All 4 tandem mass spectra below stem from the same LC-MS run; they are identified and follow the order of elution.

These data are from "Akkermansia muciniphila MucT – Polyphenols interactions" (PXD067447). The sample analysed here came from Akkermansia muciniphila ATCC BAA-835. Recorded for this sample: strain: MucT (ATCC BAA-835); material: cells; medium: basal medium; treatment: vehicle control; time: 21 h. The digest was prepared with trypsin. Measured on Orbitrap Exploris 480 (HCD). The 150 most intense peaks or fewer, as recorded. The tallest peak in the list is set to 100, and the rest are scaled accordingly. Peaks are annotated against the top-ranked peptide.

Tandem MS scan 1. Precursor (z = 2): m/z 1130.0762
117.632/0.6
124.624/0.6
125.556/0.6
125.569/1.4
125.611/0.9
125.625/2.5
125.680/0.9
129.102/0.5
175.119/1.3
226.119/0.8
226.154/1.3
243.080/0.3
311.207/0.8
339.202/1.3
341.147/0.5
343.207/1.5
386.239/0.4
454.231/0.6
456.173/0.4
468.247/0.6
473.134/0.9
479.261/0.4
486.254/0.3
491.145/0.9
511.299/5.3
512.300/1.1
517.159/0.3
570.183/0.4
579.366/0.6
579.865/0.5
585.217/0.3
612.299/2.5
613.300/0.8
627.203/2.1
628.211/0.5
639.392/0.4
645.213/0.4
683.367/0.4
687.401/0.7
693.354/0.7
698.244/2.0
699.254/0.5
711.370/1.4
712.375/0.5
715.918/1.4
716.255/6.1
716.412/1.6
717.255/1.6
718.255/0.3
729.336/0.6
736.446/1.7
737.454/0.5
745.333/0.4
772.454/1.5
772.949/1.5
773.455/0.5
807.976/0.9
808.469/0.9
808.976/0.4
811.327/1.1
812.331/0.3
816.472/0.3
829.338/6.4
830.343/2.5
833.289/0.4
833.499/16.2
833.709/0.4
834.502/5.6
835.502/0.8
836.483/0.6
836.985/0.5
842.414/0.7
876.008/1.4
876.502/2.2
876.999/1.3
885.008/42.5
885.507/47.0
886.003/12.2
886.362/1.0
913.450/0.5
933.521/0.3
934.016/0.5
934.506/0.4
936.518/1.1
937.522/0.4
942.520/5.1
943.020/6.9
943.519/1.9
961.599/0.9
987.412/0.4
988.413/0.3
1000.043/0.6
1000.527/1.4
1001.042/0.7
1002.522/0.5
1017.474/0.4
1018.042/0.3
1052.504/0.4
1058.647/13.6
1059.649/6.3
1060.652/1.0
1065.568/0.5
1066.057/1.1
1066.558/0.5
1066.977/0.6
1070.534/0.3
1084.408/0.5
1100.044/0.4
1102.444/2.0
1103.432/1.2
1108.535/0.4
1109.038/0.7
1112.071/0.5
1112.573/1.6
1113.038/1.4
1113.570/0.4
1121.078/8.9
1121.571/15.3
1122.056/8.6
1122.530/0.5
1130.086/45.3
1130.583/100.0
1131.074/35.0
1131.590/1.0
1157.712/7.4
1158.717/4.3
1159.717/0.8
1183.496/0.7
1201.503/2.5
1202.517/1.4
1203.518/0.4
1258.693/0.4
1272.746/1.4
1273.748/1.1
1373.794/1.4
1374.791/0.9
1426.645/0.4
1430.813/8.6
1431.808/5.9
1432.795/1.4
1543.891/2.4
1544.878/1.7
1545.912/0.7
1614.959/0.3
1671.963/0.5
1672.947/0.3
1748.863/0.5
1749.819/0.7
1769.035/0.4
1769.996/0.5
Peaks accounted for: 885.507: y(18)++ M+1; 885.008: y(18)++; 833.499: y(8)+; 1121.571: parent-NH3++; 1058.647: y(10)+; 886.003: y(18)++ M+2; 1121.078: parent-H2O++; 1430.813: y(14)+; 1157.712: y(11)+; 943.020: y(19)++ M+1; 829.338: b(8)+; 1059.649: y(10)+ M+1; 716.255: b(7)+; 1431.808: y(14)+ M+1; 834.502: y(8)+ M+1; 511.299: y(5)+; 942.520: y(19)++; 1158.717: y(11)+ M+1; 830.343: b(8)+ M+1; 1201.503: b(12)+; 1543.891: y(15)+; 876.502: y(18)-NH3++; 627.203: b(6)-H2O+; 1102.444: b(11)+; 698.244: b(7)-H2O+; 943.519: y(19)++ M+2; 736.446: y(7)+; 717.255: b(7)+ M+1; 772.454: y(15)++; 343.207: y(3)+; 1272.746: y(12)+; 876.008: y(18)-H2O++; 715.918: y(14)++; 1373.794: y(13)+; 175.119: y(1)+; 226.154: internal PK; 339.202: internal PGAI; 876.999: y(18)-NH3++ M+1; 811.327: b(8)-H2O+; 512.300: y(5)+ M+1; 1273.748: y(12)+ M+1; 886.362: b(9)+; 1060.652: y(10)+ M+2; 491.145: b(4)+; 961.599: y(9)+; 1374.791: y(13)+ M+1; 473.134: b(4)-H2O+; 807.976: y(16)++; 1159.717: y(11)+ M+2; 835.502: y(8)+ M+2; 226.119: internal PGA; 1183.496: b(12)-H2O+; 687.401: y(13)++; 579.366: y(11)++; 836.483: y(17)++; 1000.043: y(20)++; 341.147: internal DPGA; 836.985: y(17)++ M+1; 699.254: b(7)-H2O+ M+1; 737.454: y(7)+ M+1; 628.211: b(6)-H2O+ M+1; 579.865: y(11)++ M+1; 934.016: y(19)-NH3++; 1065.568: y(21)++; 1748.863: b(17)+; 1671.963: y(17)+; 1769.035: y(18)+; 570.183: b(5)-H2O+; 1426.645: b(14)+; 987.412: b(10)+; 639.392: y(6)+; 645.213: b(6)+; 1614.959: y(16)+; 718.255: b(7)+ M+2; 812.331: b(8)-H2O+ M+1; 243.080: b(2)-H2O+; 933.521: y(19)-H2O++; 816.472: y(8)-NH3+; 988.413: b(10)+ M+1
Call: EMDDPGAIGTDVPKPPKPAPAR
Probability: 99%
PTMs: none
Error: +0.6 ppm
Precursor neutral mass: 2258.138 Da

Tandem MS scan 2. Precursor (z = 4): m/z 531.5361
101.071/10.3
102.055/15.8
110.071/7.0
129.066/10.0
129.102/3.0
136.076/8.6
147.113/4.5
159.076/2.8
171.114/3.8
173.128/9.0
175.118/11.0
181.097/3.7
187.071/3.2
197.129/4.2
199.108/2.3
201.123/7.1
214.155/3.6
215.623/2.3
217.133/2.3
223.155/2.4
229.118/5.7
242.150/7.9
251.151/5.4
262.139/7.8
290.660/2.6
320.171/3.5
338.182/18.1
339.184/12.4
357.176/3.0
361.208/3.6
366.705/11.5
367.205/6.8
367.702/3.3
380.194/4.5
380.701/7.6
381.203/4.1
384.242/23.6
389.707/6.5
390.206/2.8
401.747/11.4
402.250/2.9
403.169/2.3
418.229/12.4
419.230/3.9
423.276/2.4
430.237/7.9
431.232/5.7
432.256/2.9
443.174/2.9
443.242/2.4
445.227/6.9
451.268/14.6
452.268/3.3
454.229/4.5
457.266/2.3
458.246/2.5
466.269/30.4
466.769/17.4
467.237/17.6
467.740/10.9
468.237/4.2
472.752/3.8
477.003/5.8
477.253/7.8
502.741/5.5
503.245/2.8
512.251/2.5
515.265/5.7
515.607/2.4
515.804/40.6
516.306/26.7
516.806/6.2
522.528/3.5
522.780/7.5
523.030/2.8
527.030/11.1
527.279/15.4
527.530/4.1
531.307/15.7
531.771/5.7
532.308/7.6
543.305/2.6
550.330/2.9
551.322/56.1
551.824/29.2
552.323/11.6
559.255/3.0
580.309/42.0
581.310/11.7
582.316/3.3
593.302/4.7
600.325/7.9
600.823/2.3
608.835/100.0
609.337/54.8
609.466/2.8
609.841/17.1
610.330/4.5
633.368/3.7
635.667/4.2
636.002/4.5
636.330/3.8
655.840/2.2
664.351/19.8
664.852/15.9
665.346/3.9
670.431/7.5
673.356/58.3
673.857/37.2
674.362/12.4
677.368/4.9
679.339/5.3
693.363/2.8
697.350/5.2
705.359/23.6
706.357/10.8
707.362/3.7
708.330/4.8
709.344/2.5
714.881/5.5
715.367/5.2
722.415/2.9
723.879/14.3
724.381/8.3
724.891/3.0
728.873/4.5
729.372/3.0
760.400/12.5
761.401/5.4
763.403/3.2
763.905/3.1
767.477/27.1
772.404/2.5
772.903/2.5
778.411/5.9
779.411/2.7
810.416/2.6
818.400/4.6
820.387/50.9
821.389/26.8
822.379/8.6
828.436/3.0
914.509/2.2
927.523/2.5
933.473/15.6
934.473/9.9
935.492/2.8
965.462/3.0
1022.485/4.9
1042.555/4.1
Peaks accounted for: 608.835: y(10)++; 673.356: y(11)++; 551.322: y(9)++; 609.337: y(10)++ M+1; 580.309: b(5)+; 515.804: y(8)++; 673.857: y(11)++ M+1; 466.269: y(7)++; 551.824: y(9)++ M+1; 516.306: y(8)++ M+1; 664.351: y(11)-H2O++; 338.182: b(3)+; 466.769: y(7)++ M+1; 609.841: y(10)++ M+2; 664.852: y(11)-H2O++ M+1; 102.055: immonium E; 527.279: parent-NH3++++; 451.268: b(4)+; 723.879: y(12)++; 760.400: b(7)-H2O+; 674.362: y(11)++ M+2; 581.310: b(5)+ M+1; 552.323: y(9)++ M+2; 401.747: y(6)++; 527.030: parent-H2O++++; 175.118: y(1)+; 173.128: a(2)+; 724.381: y(12)++ M+1; 600.325: y(10)-NH3++; 380.701: b(7)-H2O++; 201.123: b(2)+; 110.071: immonium H; 445.227: b(8)-H2O++; 389.707: b(7)++; 516.806: y(8)++ M+2; 778.411: b(7)+; 229.118: internal VE; 502.741: b(9)-H2O++; 714.881: y(12)-H2O++; 251.151: internal LH; 761.401: b(7)-H2O+ M+1; 715.367: y(12)-NH3++; 677.368: b(6)+; 1022.485: b(9)+; 380.194: internal HIE; 454.229: b(8)++; 381.203: b(7)-H2O++ M+1; 527.530: parent-NH3++++ M+1; 171.114: internal AV; 181.097: internal PT-H2O; 320.171: b(3)-H2O+; 582.316: b(5)+ M+2; 452.268: b(4)+ M+1; 763.403: y(13)-H2O++; 187.071: internal DA; 763.905: y(13)-H2O++ M+1; 402.250: y(6)++ M+1; 443.174: internal PTED; 432.256: y(3)+; 390.206: b(7)++ M+1; 503.245: b(9)-H2O++ M+1; 159.076: internal DA-CO; 779.411: b(7)+ M+1; 290.660: b(5)++; 772.903: y(13)++ M+1; 772.404: y(13)++; 223.155: internal LH-CO; 199.108: internal PT; 217.133: b(4)-H2O++; 457.266: y(7)-H2O++; 600.823: y(10)-NH3++ M+1; 914.509: y(7)-NH3+
Call: SLHIEPTEDAVETLRKER
Probability: 90%
PTMs: none
Error: +6.3 ppm
Precursor neutral mass: 2122.115 Da

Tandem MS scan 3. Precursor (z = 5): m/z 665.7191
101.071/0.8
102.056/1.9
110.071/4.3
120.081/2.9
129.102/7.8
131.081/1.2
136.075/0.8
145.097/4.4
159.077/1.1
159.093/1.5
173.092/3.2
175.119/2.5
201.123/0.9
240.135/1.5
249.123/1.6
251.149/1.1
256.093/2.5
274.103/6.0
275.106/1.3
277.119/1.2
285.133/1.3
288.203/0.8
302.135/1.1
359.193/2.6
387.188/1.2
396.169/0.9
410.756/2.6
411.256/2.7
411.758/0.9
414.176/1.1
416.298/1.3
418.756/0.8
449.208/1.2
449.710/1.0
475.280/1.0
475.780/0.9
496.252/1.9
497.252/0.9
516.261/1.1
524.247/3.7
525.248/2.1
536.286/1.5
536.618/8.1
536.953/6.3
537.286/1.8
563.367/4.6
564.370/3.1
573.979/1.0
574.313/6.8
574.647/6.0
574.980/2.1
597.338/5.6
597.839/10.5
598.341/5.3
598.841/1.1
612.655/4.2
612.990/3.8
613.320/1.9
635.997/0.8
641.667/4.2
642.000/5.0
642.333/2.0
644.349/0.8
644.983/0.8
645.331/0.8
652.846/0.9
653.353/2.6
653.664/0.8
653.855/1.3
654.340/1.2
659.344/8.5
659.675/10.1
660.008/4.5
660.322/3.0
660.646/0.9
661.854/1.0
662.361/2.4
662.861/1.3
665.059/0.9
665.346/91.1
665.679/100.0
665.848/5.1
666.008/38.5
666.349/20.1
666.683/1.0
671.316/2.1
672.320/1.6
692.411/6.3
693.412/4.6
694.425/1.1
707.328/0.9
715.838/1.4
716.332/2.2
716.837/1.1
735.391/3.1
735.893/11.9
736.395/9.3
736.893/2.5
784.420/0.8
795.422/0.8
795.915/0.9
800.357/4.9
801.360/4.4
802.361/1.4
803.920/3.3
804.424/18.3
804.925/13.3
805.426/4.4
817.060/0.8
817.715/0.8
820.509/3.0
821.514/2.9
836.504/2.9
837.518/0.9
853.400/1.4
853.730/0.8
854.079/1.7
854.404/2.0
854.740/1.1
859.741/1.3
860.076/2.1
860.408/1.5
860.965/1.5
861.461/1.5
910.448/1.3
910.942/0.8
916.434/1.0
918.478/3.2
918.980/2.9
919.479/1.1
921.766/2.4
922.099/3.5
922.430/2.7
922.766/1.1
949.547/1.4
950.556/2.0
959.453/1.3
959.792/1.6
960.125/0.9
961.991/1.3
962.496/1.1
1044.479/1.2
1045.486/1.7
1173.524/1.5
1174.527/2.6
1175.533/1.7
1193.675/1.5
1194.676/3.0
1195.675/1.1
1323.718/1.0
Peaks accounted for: 129.102: y(1)-H2O+; 145.097: a(2)+; 110.071: immonium H; 922.099: y(23)+++ M+1; 173.092: b(2)+; 120.081: immonium F; 922.430: y(23)+++ M+2; 921.766: y(23)+++; 860.076: y(22)+++ M+1; 102.056: immonium E; 959.792: y(24)+++ M+1; 860.408: y(22)+++ M+2; 159.093: immonium W; 715.838: y(12)++; 859.741: y(22)+++; 959.453: y(24)+++; 1044.479: b(9)-H2O+; 449.208: b(4)+; 922.766: y(23)+++ M+3; 516.261: y(4)+; 302.135: b(3)+; 960.125: y(24)+++ M+2; 707.328: y(12)-NH3++; 101.071: immonium Q; 817.060: y(21)+++
Call: TAEFLWQEGHTAHETREEAIEETLTMHK
Probability: 90%
PTMs: none
Error: +2.2 ppm
Precursor neutral mass: 3323.559 Da
Another precursor seems to contribute: ASDIHFEPFEKEFKIR/3 at m/z 665.01, with 159.077: b(2)+; 175.119: y(1)+; 274.103: b(3)+; 288.203: y(2)+; 387.188: b(4)+; 416.298: y(3)+; 524.247: b(5)+; 563.367: y(4)+; 671.316: b(6)+; 692.411: y(5)+; 800.357: b(7)+; 820.509: y(6)+; 949.547: y(7)+; 1173.524: b(10)+; 1193.675: y(9)+

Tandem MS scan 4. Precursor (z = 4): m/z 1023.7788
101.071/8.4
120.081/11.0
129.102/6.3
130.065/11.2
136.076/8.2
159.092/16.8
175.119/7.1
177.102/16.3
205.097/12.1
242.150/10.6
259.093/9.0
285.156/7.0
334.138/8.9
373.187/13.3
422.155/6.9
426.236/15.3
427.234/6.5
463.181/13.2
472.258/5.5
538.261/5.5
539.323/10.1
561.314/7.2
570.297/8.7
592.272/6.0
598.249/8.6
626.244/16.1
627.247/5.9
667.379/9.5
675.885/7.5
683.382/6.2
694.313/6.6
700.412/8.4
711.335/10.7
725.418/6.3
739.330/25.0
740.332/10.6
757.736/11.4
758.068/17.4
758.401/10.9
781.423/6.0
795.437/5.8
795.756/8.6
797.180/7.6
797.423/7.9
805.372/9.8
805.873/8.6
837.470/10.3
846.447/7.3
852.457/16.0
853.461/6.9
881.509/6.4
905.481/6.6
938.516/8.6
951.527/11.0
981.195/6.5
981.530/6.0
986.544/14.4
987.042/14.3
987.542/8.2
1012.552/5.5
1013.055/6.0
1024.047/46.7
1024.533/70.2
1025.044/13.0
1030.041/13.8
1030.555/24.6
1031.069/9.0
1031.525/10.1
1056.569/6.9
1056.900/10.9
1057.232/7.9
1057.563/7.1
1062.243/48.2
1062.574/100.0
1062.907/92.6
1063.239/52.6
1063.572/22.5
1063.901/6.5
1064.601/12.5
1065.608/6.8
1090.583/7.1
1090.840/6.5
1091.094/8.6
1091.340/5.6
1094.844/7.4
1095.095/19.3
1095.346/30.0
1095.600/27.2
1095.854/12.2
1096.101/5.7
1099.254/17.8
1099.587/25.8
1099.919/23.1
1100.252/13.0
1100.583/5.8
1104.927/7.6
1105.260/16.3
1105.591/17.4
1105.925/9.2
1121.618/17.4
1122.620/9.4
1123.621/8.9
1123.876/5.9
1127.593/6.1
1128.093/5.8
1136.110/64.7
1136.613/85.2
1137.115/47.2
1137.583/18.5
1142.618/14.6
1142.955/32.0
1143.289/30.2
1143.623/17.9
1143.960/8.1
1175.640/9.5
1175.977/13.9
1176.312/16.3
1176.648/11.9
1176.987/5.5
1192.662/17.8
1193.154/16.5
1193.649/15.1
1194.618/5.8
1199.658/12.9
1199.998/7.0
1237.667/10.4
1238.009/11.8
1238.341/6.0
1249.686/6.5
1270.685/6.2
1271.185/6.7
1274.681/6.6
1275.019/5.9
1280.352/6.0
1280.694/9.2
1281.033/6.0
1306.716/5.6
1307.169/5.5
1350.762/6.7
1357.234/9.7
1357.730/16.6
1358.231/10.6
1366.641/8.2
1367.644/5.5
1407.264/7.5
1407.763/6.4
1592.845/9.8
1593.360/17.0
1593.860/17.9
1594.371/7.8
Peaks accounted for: 1136.613: y(20)++ M+1; 1136.110: y(20)++; 1137.115: y(20)++ M+2; 1192.662: y(21)++; 758.068: y(20)+++ M+1; 159.092: immonium W; 1193.154: y(21)++ M+1; 1193.649: y(21)++ M+2; 986.544: y(17)++; 987.042: y(17)++ M+1; 757.736: y(20)+++; 120.081: immonium F; 758.401: y(20)+++ M+2; 1031.525: b(9)+; 570.297: b(5)+; 101.071: immonium Q; 1366.641: b(12)+; 987.542: y(17)++ M+2; 136.076: immonium Y; 846.447: b(7)+; 175.119: y(1)+; 1271.185: y(23)++ M+1; 683.382: b(6)+; 1270.685: y(23)++; 1127.593: y(20)-NH3++; 1128.093: y(20)-NH3++ M+1; 795.437: y(21)+++; 1367.644: b(12)+ M+1
Call: IPEMVLYGQYGDWGVLPDSPPVHFDLNHISKEVLAR
Probability: 90%
PTMs: none
Error: +6.0 ppm
Precursor neutral mass: 4091.086 Da